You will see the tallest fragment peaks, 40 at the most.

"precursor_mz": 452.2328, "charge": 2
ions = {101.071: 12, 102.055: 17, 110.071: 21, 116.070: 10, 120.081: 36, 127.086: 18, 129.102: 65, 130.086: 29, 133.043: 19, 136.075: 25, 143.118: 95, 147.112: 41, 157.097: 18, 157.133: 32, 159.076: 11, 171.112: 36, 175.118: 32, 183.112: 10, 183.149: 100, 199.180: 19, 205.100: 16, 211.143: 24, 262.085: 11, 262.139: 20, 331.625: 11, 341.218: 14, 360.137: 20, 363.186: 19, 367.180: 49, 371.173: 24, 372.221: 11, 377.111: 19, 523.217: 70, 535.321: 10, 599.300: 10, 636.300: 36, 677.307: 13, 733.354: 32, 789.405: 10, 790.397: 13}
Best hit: VAPIC[+57.0215]TDK
Assignment confidence: 99%
Modified residues: carbamidomethylation on C5; Chemical formula: C38H66N10O13S; Calculated mass: 902.4532 Da; Precursor neutral mass: 902.451 Da; Termini: one end was not made by the enzyme; Stretches of unproven order: V1-A2
Fragment annotation: {"147.112": "y1", "262.139": "y2", "363.186": "y3", "523.217": "y4", "636.300": "y5", "733.354": "y6", "367.180": "y6++", "171.112": "b2", "129.102": "y1-H2O", "130.086": "y1-NH3", "143.118": "a2", "371.173": "internal PIC[+57.0215]", "377.111": "internal C[+57.0215]TD", "133.043": "Imm-C(cam)"}

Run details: Sample species: Rattus norvegicus. Sample conditions: method: nanoLC-MS/MS, data-dependent acquisition, label-free. Digestion enzyme: trypsin.